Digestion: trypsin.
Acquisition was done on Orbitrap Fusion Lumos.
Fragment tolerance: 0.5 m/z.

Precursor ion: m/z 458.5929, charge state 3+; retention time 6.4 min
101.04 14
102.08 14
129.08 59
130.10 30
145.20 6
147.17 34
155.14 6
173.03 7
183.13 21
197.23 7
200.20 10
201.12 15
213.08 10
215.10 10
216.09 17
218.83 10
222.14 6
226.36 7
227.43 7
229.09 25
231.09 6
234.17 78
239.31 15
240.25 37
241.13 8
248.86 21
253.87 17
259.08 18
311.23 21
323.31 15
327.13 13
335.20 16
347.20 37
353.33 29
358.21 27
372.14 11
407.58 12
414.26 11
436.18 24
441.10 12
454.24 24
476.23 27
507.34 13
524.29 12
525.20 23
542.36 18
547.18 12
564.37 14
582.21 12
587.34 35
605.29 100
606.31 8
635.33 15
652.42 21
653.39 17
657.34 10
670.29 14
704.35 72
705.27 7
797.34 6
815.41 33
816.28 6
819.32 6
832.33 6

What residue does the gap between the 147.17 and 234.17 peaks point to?
The step is 87.00; serine (S) has residue mass 87.03 and matches it.

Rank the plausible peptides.
- QKLTAQVEELSK | 0.99

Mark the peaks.
a1 (101.04), y1-18 or b2^2 (129.08), y1 (147.17), y2-18 (216.09), a2 (229.09), y2 (234.17), y3 (347.20), b4-17 (454.24), y4 (476.23), b5-18 (524.29), b5 (542.36), y5 (605.29), y5 M+1 (606.31), b6 (670.29), y6 (704.35), y6 M+1 (705.27), y7 (832.33)

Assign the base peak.
m/z 605.29 is y5: the last 5 residues (EELSK), charge 1+.

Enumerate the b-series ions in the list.
b5 and b6.

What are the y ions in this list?
y1, y2, y3, y4, y5, y6 and y7.